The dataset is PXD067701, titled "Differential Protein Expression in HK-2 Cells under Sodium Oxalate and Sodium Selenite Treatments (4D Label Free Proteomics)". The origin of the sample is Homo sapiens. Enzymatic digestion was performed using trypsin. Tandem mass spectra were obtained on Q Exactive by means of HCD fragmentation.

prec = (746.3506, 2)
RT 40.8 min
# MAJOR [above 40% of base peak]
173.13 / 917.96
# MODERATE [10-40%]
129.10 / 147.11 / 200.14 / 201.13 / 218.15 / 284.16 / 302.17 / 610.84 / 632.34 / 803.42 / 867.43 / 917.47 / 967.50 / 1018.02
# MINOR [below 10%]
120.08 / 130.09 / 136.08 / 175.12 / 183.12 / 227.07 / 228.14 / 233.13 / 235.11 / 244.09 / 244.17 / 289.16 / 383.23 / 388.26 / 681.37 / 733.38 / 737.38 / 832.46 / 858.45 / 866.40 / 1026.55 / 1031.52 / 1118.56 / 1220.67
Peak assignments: 175.12 = y1; 289.16 = y2; 803.42 = y6; 1031.52 = y8; 1118.56 = y9; 227.07 = b2-H2O
Best hit: EDESLDNTWLNR
Match confidence: probable, 85%
Mass error: +15.3 ppm
Share of listed intensity explained: 7%
Cleavages seen: 5 of 11
Protein: Cohesin subunit SA-1 (STAG1, Q8WVM7)
Location: 1090-1101
Organism: Homo sapiens
Precursor neutral mass: 1490.687 Da
Cleavage: one end was not made by the enzyme